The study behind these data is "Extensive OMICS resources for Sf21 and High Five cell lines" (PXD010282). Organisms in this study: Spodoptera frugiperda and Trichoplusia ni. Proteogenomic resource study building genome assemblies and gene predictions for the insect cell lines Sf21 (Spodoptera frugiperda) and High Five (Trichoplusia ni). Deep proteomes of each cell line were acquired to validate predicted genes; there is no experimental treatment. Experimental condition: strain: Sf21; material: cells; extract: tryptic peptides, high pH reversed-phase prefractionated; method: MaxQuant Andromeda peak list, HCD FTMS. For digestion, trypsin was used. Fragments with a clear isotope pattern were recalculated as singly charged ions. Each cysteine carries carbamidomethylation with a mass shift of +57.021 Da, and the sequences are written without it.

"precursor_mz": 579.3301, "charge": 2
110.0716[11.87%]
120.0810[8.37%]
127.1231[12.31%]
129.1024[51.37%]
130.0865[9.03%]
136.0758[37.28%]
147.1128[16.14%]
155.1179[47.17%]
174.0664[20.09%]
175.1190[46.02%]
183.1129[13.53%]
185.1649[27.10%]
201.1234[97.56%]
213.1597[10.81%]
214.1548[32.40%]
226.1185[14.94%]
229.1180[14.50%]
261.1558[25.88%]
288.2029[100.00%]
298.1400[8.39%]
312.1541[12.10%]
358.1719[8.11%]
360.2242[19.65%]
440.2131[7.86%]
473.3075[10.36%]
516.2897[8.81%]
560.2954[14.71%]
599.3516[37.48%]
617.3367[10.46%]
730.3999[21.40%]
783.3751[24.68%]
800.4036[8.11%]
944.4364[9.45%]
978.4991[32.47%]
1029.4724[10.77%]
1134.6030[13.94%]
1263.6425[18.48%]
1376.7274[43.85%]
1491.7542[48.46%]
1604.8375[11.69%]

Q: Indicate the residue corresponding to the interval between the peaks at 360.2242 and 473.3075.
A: Here the gap is 113.0833, a match for leucine or isoleucine (L/I) with its residue mass of 113.0841.

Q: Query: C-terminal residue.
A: Lysine [K].

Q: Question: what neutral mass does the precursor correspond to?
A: 1156.646 Da, found by subtracting 1.00728 from the m/z and multiplying the difference by 2.

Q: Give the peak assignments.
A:
ion	m/z
y1	147.1128
y2	261.1558
y3	360.2242
y4	473.3075
b2	229.1180
y1-H2O	129.1024
y1-NH3	130.0865
a2	201.1234

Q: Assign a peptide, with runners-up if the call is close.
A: DIQNTLIVNK
Certainty: firm

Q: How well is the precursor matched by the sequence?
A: The theoretical m/z is 579.3299, which gives an error of +0.4 ppm.

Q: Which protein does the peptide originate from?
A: Uncharacterized protein LOC126911983 isoform X1 (LOC126911983, A0A9R0E1W0, Spodoptera frugiperda), residues 1629 to 1638 (other genes whose proteins hold it: 2).